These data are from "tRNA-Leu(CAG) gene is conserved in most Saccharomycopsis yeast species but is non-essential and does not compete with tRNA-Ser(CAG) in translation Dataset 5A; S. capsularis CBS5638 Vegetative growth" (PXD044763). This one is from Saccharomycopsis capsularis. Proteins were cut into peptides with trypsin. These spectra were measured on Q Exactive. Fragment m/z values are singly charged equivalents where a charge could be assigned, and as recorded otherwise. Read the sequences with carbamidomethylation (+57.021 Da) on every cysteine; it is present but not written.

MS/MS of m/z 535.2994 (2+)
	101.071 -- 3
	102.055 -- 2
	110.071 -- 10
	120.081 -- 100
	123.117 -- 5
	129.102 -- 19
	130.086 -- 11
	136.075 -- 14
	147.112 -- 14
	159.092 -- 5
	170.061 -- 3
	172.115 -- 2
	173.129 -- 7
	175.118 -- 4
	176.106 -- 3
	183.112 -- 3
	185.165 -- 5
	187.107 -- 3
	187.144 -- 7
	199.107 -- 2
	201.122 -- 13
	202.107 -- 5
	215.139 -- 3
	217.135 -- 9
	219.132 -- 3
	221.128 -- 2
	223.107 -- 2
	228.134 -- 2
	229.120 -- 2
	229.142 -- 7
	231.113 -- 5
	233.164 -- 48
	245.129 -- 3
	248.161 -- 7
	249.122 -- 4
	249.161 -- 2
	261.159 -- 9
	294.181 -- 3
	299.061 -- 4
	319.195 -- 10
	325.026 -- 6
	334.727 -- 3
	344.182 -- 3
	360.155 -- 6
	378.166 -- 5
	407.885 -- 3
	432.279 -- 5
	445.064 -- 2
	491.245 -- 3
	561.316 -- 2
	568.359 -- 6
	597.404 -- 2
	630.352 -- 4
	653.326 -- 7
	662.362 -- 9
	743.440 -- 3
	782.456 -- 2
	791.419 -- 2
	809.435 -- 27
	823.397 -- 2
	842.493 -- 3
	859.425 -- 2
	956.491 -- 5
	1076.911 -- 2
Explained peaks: 102.055 = imm(E); 120.081 = imm(F); 129.102 = y1-18; 130.086 = y1-17; 147.112 = y1; 221.128 = internal FT-28; 231.113 = internal FT-18; 233.164 = a2; 248.161 = y2; 249.122 = internal FT; 261.159 = b2; 319.195 = y3; 344.182 = internal TEL; 360.155 = internal FTE-18; 378.166 = internal FTE; 432.279 = y4; 491.245 = internal FTEL; 561.316 = y5; 662.362 = y6; 791.419 = y7-18; 809.435 = y7; 956.491 = y8
Assignment: LFFTELATK (prob. 0.99)
Modifications: none | Formula: C52H80N10O14 | Calculated monoisotopic mass: 1068.5855 Da | Error: -1.2 ppm | Share of listed intensity explained: 62% | Bond coverage: 8 of 8 | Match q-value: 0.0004 | From protein: Condensin complex subunit 1 (DASC09_003180, A0AAV5QE15) | Residues: 1015-1023 | Neutral mass: 1068.584 Da | Order not shown by the fragments: none